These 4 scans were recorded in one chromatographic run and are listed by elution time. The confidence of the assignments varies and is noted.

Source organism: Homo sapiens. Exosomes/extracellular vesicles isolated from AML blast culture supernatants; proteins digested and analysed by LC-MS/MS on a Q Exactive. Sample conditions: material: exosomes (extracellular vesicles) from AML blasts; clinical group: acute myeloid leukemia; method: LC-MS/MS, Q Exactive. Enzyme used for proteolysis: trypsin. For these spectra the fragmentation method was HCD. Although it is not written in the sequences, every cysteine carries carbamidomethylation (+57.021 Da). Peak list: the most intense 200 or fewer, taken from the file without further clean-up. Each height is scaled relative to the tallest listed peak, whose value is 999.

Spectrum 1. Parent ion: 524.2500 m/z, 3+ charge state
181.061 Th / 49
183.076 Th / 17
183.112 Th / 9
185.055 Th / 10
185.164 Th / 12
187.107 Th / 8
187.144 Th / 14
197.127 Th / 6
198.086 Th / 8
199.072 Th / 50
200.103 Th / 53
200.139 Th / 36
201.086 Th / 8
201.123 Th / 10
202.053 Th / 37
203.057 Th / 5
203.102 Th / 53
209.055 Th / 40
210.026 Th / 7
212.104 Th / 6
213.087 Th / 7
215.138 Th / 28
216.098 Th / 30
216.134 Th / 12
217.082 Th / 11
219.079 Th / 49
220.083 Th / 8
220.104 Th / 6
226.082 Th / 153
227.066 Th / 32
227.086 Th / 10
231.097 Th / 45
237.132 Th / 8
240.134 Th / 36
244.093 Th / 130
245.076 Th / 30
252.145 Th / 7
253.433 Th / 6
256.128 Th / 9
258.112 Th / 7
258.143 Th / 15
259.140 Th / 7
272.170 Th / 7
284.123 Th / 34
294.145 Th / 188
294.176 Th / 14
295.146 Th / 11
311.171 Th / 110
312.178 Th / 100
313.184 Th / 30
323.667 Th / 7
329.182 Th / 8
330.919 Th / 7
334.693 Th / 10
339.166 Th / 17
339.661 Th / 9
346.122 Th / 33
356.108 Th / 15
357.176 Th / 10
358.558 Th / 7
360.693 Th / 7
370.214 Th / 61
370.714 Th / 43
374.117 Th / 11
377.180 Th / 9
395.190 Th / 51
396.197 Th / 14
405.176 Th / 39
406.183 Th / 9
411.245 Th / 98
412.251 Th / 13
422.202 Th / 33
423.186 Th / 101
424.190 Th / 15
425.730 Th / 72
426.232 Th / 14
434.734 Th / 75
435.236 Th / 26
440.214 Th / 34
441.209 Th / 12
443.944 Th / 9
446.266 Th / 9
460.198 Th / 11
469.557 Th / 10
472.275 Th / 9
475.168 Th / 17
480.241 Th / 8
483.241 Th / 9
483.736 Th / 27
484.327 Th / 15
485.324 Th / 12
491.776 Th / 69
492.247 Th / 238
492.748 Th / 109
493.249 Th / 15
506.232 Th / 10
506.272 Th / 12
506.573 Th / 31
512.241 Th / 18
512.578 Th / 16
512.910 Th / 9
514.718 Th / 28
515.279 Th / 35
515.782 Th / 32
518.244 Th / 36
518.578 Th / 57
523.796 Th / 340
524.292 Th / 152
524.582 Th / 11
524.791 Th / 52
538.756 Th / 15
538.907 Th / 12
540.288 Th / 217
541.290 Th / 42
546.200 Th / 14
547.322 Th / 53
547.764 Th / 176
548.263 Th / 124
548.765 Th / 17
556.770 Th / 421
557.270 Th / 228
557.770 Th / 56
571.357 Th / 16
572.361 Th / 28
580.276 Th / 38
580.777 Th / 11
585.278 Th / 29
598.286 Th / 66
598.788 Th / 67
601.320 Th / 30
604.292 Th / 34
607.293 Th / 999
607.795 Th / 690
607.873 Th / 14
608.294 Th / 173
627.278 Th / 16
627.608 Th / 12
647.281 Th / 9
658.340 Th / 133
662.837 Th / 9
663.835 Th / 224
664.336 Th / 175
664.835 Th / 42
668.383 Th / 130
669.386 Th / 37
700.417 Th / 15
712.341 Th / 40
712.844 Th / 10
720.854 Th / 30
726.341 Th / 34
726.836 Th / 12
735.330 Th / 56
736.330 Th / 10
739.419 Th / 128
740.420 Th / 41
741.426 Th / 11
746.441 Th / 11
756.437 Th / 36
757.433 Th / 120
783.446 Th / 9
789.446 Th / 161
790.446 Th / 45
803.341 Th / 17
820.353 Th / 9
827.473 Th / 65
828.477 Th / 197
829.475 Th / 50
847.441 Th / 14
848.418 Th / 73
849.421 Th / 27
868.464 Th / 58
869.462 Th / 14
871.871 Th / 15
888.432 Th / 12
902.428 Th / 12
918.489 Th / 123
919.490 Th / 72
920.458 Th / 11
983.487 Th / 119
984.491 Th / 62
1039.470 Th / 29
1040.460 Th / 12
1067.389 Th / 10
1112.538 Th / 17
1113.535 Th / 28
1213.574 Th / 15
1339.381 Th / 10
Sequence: ENITEDEAKEVHR via the M+1 peak
Estimated confidence: 90%
Protein's organism: Homo sapiens
Order not shown by the fragments: V11-R13
Fragment annotation:
607.29  y10^2+
607.80  y10^2+ isotope
556.77  y9^2+
492.25  y8^2+
557.27  y9^2+ isotope
663.84  y11^2+
540.29  y4
547.76  y9-H2O^2+
664.34  y11^2+ isotope
608.29  y10^2+ 2nd isotope
226.08  b2-H2O
244.09  b2
668.38  y5
739.42  y6
548.26  y9-H2O^2+ isotope
983.49  y8
492.75  y8^2+ isotope
411.25  y3
434.73  y7^2+
425.73  y7-H2O^2+
598.79  y10-H2O^2+ isotope
598.29  y10-H2O^2+
984.49  y8 isotope
370.21  y6^2+
868.46  y7
518.58  p-NH3^3+ isotope
557.77  y9^2+ 2nd isotope
203.10  internal TE-CO
231.10  internal TE
370.71  y6^2+ isotope
664.84  y11^2+ 2nd isotope
541.29  y4 isotope
740.42  y6 isotope
712.34  y12-NH3^2+
669.39  y5 isotope
200.14  internal AK
240.13  internal KE-H2O
518.24  p-NH3^3+
440.21  b4-H2O
346.12  internal TED
227.07  b2-NH3
216.10  a2
720.85  y12^2+
245.08  internal ED
1113.54  y9 isotope
215.14  internal IT
483.74  y8-NH3^2+
435.24  y7^2+ isotope
183.08  internal EA-H2O
1112.54  y9
339.17  b3-H2O
548.77  y9-H2O^2+ 2nd isotope
475.17  internal TEDE
258.14  internal KE
356.11  internal EDE-H2O
1213.57  y10
493.25  y8^2+ 2nd isotope
187.14  internal IT-CO
869.46  y7 isotope
426.23  y7-H2O^2+ isotope
412.25  y3 isotope
374.12  internal EDE
741.43  y6 2nd isotope
217.08  internal ED-CO
357.18  b3
712.84  y12-NH3^2+ isotope
334.69  y5^2+
227.09  b2-H2O isotope
483.24  y8-H2O^2+
201.09  internal EA
237.13  internal VH
329.18  a3
213.09  internal TE-H2O
197.13  internal IT-H2O

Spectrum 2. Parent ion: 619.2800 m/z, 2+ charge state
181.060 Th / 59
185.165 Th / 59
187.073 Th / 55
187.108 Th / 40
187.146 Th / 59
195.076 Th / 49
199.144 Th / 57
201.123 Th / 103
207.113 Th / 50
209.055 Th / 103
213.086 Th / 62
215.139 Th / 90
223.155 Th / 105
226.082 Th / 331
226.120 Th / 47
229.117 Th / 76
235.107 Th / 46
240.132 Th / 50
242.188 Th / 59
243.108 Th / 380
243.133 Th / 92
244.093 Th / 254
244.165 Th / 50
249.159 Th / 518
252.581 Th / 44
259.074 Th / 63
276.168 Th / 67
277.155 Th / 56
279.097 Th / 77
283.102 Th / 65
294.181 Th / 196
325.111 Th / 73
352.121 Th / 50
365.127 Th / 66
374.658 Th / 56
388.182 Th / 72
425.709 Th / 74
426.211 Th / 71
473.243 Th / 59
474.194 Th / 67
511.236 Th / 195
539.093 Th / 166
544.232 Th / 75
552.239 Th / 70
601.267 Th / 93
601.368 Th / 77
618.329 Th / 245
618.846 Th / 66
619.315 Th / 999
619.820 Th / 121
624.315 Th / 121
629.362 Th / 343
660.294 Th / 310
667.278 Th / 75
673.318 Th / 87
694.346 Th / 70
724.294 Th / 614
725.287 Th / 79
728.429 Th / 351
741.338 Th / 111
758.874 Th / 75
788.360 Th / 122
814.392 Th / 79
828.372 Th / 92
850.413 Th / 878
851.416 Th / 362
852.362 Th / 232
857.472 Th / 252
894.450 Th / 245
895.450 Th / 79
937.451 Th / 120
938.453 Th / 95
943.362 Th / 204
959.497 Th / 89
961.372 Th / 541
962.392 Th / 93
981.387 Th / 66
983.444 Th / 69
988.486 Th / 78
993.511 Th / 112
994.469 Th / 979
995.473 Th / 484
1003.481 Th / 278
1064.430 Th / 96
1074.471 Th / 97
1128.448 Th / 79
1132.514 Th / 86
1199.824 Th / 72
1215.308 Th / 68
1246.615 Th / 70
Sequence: N[Deamidated]QGSPEICGFK
Estimated confidence: 40%
Other candidates: NQ[Deamidated]GSPEICGFK 35%; NQGSPEICGFK via the M+1 peak 20%
Protein's organism: Homo sapiens
Fragment annotation (top candidate):
994.47  y9
850.41  y7
995.47  y9 isotope
851.42  y7 isotope
226.08  b2-H2O
244.09  b2
294.18  y2
511.24  y4
624.32  y5
937.45  y8
938.45  y8 isotope
425.71  y7^2+
426.21  y7^2+ isotope
365.13  internal CGF
283.10  b3-H2O
277.16  y2-NH3

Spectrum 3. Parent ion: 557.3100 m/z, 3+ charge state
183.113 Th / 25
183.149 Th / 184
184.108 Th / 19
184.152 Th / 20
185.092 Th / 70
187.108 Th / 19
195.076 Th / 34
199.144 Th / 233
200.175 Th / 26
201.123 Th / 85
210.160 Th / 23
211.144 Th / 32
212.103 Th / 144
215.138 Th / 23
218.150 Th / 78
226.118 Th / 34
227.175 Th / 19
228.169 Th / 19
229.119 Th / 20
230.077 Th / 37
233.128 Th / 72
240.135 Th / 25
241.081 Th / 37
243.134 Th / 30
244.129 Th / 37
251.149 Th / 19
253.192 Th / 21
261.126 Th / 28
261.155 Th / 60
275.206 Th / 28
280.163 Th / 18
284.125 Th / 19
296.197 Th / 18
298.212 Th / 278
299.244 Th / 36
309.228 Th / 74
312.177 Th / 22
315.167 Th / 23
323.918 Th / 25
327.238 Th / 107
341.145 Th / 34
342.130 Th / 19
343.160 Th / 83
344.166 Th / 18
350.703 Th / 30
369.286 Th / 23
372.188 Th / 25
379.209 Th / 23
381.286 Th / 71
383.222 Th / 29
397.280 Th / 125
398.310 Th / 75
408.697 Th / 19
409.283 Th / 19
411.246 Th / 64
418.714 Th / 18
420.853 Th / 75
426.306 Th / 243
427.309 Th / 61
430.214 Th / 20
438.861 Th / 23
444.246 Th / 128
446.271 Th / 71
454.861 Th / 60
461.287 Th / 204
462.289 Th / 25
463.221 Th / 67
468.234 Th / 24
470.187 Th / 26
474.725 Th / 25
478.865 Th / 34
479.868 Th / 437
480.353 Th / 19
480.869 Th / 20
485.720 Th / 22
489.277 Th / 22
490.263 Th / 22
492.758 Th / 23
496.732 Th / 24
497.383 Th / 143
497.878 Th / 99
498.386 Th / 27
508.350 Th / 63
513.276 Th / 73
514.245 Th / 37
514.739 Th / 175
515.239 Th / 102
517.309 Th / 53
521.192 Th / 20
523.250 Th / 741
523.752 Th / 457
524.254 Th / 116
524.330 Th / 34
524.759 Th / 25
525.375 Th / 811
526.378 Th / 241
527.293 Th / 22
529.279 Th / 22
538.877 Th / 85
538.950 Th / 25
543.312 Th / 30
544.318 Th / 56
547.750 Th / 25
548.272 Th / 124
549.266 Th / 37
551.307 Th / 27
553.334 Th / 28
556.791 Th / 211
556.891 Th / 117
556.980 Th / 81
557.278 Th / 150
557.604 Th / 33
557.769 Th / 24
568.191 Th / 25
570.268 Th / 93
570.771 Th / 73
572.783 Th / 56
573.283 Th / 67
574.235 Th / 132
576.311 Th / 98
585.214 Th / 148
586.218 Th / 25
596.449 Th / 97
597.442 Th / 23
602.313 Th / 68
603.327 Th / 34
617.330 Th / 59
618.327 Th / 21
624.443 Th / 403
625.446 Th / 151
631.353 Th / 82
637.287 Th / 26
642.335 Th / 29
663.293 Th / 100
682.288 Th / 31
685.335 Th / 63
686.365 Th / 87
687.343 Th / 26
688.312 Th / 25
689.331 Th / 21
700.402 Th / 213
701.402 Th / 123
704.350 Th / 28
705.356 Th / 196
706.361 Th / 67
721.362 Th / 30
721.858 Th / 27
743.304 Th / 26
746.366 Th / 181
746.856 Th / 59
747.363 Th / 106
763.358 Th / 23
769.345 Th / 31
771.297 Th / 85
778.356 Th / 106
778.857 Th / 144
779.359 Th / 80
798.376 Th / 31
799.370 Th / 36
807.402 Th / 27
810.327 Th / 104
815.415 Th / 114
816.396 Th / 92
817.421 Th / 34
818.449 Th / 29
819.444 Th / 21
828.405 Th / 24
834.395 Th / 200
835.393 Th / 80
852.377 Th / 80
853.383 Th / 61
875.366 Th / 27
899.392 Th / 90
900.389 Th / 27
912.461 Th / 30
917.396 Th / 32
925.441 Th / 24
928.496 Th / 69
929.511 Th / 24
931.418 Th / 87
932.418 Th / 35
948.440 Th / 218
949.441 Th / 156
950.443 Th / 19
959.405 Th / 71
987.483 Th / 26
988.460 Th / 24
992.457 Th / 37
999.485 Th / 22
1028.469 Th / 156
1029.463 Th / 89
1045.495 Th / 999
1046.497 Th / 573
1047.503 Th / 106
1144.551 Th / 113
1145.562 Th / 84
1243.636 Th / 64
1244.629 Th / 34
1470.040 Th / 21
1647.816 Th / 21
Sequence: KVVVVVPNEEDWKK via the M+1 peak
Estimated confidence: 90%
Protein's organism: Homo sapiens
Order not shown by the fragments: K1-V2
Fragment annotation:
1045.50  y8
525.38  b5
523.25  y8^2+
1046.50  y8 isotope
523.75  y8^2+ isotope
624.44  b6
298.21  internal VVV
426.31  b4
526.38  b5 isotope
199.14  internal VV
948.44  y7
461.29  y3
834.40  y6
705.36  y5
514.74  y8-NH3^2+
949.44  y7 isotope
1028.47  y8-NH3
625.45  b6 isotope
585.21  internal PNEED
212.10  internal PN
497.38  a5
397.28  internal VVVV
524.25  y8^2+ 2nd isotope
1144.55  y9
327.24  b3
1047.50  y8 2nd isotope
515.24  y8-NH3^2+ isotope
576.31  y4
596.45  a6
816.40  y6-H2O
931.42  y7-NH3
771.30  internal PNEEDW
1145.56  y9 isotope
556.98  p^3+
835.39  y6 isotope
398.31  a4
309.23  b3-H2O
706.36  y5 isotope
573.28  y9^2+ isotope
1243.64  y10
508.35  b5-NH3
427.31  b4 isotope
572.78  y9^2+
514.25  y8-H2O^2+
299.24  a3
932.42  y7-NH3 isotope
341.15  internal PNE
1244.63  y10 isotope
211.14  b2-NH3
275.21  y2
498.39  a5 isotope
551.31  p-NH3^3+
687.34  y5-H2O
200.18  a2
470.19  internal PNEE
524.76  y8^2+ 3rd isotope
462.29  y3 isotope
586.22  internal PNEED isotope
474.73  y7^2+
210.16  b2-H2O
409.28  b4-NH3
950.44  y7 2nd isotope
184.11  internal PN-CO
228.17  b2
408.70  y6-H2O^2+
296.20  internal VVP

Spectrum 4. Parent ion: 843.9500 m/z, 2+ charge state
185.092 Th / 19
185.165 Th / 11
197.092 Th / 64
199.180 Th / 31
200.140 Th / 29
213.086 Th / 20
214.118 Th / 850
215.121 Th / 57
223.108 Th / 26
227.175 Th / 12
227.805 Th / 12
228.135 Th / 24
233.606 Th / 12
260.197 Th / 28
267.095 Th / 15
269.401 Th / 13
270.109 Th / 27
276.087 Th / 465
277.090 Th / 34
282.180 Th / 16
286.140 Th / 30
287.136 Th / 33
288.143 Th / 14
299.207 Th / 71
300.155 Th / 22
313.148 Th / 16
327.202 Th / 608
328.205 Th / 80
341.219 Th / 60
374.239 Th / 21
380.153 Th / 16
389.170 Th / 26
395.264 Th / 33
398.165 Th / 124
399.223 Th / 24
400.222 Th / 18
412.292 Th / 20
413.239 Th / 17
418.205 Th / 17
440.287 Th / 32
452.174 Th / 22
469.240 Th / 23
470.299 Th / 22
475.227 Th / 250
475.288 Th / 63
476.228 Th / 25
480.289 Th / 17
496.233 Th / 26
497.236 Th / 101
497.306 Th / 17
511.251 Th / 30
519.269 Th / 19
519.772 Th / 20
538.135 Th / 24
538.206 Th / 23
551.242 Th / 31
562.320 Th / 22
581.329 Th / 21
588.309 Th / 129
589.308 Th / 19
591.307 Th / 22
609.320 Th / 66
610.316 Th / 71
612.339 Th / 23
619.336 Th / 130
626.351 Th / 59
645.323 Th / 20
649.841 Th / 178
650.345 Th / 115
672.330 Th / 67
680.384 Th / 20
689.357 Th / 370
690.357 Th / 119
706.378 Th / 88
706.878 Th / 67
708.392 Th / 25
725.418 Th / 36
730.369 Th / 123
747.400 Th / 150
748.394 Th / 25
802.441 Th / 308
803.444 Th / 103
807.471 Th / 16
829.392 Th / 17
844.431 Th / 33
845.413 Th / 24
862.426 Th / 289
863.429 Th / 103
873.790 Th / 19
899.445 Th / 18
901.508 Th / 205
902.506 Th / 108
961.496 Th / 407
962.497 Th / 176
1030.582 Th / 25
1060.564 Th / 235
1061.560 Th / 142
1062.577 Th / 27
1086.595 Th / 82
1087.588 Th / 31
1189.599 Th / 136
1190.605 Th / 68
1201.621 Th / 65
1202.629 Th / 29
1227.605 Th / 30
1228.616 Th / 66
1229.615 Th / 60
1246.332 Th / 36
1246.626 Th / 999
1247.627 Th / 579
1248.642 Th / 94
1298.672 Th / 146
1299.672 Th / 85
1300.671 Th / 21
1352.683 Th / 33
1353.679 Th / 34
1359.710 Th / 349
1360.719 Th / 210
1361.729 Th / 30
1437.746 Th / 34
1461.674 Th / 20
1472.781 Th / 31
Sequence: VNIIGEVVDQGSTNLK via the M+1 peak
Estimated confidence: 90%
Protein's organism: Homo sapiens
Order not shown by the fragments: V1-N2, L15-K16
Fragment annotation:
1246.63  y12
214.12  b2
327.20  b3
1247.63  y12 isotope
961.50  y9
1359.71  y13
862.43  y8
1060.56  y10
1360.72  y13 isotope
962.50  y9 isotope
747.40  y7
1061.56  y10 isotope
1189.60  y11
619.34  y6
730.37  y7-NH3
863.43  y8 isotope
328.21  b3 isotope
299.21  a3
1190.61  y11 isotope
1228.62  y12-H2O
609.32  b6-NH3
197.09  b2-NH3
475.29  y4
341.22  internal NII
1229.62  y12-H2O isotope
626.35  b6
215.12  b2 isotope
725.42  b7
440.29  b4
199.18  internal II-CO
1472.78  y14
1361.73  y13 2nd isotope
286.14  internal GEV
200.14  internal NI-CO
260.20  y2
708.39  b7-NH3
399.22  internal IGEV
228.14  internal NI
300.16  internal IGE
562.32  y5
374.24  y3
412.29  a4
413.24  internal IIGE
497.31  b5
227.18  internal II